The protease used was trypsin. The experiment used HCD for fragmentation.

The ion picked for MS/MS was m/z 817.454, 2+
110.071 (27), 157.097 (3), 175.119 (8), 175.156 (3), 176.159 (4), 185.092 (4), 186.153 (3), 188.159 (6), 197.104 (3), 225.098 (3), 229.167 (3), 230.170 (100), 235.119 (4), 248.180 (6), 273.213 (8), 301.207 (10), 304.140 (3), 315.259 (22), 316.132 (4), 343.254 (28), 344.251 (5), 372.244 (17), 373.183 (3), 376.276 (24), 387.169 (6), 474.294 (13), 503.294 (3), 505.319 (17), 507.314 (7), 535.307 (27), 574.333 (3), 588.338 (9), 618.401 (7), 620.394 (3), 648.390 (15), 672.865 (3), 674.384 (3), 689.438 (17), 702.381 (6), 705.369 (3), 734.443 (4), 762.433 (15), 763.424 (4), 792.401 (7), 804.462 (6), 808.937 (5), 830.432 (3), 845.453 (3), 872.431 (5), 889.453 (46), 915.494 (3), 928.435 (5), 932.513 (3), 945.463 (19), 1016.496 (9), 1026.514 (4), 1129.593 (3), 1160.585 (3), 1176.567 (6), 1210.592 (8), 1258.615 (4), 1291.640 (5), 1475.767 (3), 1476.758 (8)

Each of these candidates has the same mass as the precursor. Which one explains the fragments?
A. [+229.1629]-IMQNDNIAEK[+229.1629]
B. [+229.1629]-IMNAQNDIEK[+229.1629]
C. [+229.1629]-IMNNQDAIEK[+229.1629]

The answer is [+229.1629]-IMNNQDAIEK[+229.1629], option C.

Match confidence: confident, 99%
Peak identities:
cleaved tag: 230.170
a1: 315.259
b1: 343.254
y1: 376.276
b2: 474.294
y2: 505.319
b3: 588.338
y3: 618.401
a4: 674.384
y4: 689.438
b4: 702.381
y5: 804.462
prec-17^2: 808.937
b5: 830.432
y6-17: 915.494
b6-17: 928.435
y6: 932.513
b6: 945.463
b7: 1016.496
b8: 1129.593
b9: 1258.615
y9: 1291.640
Likely co-fragmented peptide: [+229.1629]-AAYLNM[+15.9949]SEDPSHPSMALNTR, charge 3, m/z 817.39; its peaks: y1 175.119, b2 372.244, y4 503.294, b3 535.307, y5 574.333, b4 648.390, y6 705.369, b5 762.433, y7 792.401, y8 889.453, y9 1026.514, y11 1210.592